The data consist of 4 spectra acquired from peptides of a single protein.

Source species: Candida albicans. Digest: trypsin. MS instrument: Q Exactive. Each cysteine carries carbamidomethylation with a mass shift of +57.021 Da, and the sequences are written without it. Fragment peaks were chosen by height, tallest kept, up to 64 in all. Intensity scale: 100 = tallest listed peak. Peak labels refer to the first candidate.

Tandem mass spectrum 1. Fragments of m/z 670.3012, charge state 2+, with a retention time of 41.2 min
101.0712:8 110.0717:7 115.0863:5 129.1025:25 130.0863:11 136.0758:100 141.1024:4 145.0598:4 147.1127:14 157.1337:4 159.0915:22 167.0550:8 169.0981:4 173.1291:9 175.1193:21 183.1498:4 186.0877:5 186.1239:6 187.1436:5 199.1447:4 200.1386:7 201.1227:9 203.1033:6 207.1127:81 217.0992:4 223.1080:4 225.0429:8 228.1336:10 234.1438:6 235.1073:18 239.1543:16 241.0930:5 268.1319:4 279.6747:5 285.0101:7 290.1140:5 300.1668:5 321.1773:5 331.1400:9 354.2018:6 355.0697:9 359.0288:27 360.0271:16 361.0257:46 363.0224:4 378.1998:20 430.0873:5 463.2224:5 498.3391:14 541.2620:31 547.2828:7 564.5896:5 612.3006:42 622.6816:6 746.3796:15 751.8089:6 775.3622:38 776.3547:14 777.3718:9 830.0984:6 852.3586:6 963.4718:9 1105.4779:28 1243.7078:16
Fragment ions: 147.11 [y1 +K] | 234.14 [y2 +S] | 321.18 [y3 +S] | 378.20 [y4 +G] | 541.26 [y5 +Y] | 612.30 [y6 +A] | 775.36 [y7 +Y] | 235.11 [b2 +AY] | 129.10 [y1-H2O] | 130.09 [y1-NH3] | 217.10 [b2-H2O] | 207.11 [a2] | 145.06 [int SG] | 331.14 [int SGW] | 136.08 [imm Y] | 159.09 [imm W]
Potential peptides:
1. AYSGWYAYGSSK [0.99]

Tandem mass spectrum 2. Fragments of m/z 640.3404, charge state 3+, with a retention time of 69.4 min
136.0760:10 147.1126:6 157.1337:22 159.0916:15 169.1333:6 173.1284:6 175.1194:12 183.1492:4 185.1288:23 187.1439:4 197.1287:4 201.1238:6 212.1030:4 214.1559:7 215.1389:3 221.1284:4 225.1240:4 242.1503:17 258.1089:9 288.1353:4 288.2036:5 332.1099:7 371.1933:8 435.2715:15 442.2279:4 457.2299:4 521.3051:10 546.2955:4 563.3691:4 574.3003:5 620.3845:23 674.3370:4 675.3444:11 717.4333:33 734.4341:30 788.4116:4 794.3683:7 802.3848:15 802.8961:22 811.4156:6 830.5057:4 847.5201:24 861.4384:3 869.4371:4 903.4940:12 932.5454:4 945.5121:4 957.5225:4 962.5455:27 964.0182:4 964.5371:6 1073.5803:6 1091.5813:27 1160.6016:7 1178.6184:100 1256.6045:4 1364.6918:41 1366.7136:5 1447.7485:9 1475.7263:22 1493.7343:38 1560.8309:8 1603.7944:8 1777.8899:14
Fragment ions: 175.12 [y1 +R] | 288.20 [y2 +L] | 435.27 [y3 +F] | 563.37 [y4 +K] | 620.38 [y5 +G] | 734.43 [y6 +N] | 847.52 [y7 +L] | 962.55 [y8 +D] | 1091.58 [y9 +E] | 546.30 [y9++] | 1178.62 [y10 +S] | 1364.69 [y11 +W] | 1493.73 [y12 +E] | 811.42 [y13++ +Q] | 185.13 [b2 +LA] | 945.51 [y8-NH3] | 1073.58 [y9-H2O] | 1160.60 [y10-H2O] | 674.34 [y11-NH3++] | 1475.73 [y12-H2O] | 1603.79 [y13-H2O] | 802.38 [y13-H2O++] | 802.90 [y13-NH3++] | 157.13 [a2] | 214.16 [int LQ-CO] | 242.15 [int LQ] | 258.11 [int QE] | 332.11 [int SED] | 371.19 [int LQE] | 442.23 [int ALQE] | 159.09 [imm W]
Potential peptides:
1. LALQEWSEDLNGKFLR [0.99]

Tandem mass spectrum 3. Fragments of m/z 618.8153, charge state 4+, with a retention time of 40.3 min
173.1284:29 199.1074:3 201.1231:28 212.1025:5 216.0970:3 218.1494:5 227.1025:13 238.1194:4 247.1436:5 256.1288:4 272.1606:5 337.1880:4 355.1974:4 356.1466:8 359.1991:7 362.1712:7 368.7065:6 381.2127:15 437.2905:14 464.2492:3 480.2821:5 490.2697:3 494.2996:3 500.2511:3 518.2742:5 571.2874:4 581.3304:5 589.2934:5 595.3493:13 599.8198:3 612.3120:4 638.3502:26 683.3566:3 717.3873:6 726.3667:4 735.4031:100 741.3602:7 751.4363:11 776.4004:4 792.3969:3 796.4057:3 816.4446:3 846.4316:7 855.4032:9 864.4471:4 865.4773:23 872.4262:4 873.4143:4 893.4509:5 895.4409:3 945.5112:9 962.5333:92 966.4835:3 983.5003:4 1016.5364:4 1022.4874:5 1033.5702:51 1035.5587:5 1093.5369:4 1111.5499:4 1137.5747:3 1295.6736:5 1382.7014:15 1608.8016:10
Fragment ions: 218.15 [y2 +AK] | 381.21 [y3 +Y] | 480.28 [y4 +V] | 581.33 [y5 +T] | 638.35 [y6 +G] | 735.40 [y7 +P] | 864.45 [y8 +E] | 589.29 [y11++ +SPE] | 247.14 [b2 +FV] | 362.17 [b3 +D] | 612.31 [b5 +LH] | 741.36 [b6 +E] | 855.40 [b7 +N] | 983.50 [b8 +K] | 1111.55 [b9 +Q] | 1295.67 [b11 +LA] | 1382.70 [b12 +S] | 1608.80 [b14 +PE] | 201.12 [y2-NH3] | 717.39 [y7-H2O] | 359.20 [y7-H2O++] | 846.43 [y8-H2O] | 1093.54 [b9-H2O] | 199.11 [int PE-CO] | 227.10 [int PE] | 238.12 [int ASP-H2O] | 256.13 [int ASP] | 355.20 [int PGTV] | 356.15 [int PEE]
Potential peptides:
1. FVDLHENKQLASPEEPGTVYAK [0.99]
Probably co-isolated: TVAPNGVTFTVK (2+, m/z 617.35): 272.16 [b3] | 494.30 [y4] | 595.35 [y5] | 751.44 [y7] | 865.48 [y8] | 962.53 [y9] | 1033.57 [y10]

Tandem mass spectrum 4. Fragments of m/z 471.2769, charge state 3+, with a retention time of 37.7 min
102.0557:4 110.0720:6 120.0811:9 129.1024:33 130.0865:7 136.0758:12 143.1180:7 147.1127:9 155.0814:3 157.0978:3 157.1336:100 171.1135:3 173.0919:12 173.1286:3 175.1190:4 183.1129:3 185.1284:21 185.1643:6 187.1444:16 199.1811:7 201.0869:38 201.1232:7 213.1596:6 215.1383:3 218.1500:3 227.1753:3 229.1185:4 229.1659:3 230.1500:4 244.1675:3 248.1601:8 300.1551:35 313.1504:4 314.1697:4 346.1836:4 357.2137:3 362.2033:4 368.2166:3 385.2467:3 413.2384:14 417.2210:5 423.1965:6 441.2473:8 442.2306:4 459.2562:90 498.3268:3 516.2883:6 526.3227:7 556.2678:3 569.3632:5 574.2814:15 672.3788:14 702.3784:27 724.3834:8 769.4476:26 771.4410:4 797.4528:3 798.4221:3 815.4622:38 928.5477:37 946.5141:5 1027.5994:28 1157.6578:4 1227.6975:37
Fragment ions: 147.11 [y1 +K] | 248.16 [y2 +T] | 362.20 [y3 +N] | 459.26 [y4 +P] | 574.28 [y5 +D] | 702.38 [y6 +K] | 815.46 [y7 +L] | 928.55 [y8 +L] | 1227.70 [y11 +AEV] | 185.13 [b2 +AI] | 129.10 [y1-H2O] | 130.09 [y1-NH3] | 230.15 [y2-H2O] | 173.09 [y3-NH3++] | 441.25 [y4-H2O] | 442.23 [y4-NH3] | 556.27 [y5-H2O] | 797.45 [y7-H2O] | 157.13 [a2] | 185.16 [int VL-CO] | 199.18 [int LL-CO] | 201.09 [int AE] | 201.12 [int EV-CO] | 213.16 [int VL] | 227.18 [int LL] | 229.12 [int EV] | 300.16 [int AEV] | 313.15 [int PNT] | 314.17 [int IAE] | 357.21 [int LKD] | 413.24 [int IAEV] | 102.06 [imm E]
Potential peptides:
1. AIAEVLLKDPNTK [0.99]

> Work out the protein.
Sepiapterin reductase family protein (CAALFM_C104430CA, A0A1D8PDA0).

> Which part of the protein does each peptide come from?
AIAEVLLKDPNTK (17-29), AYSGWYAYGSSK (143-154), FVDLHENKQLASPEEPGTVYAK (205-226), LALQEWSEDLNGKFLR (227-242).

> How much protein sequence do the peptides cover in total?
They account for 63 of the protein's 253 residues (25%).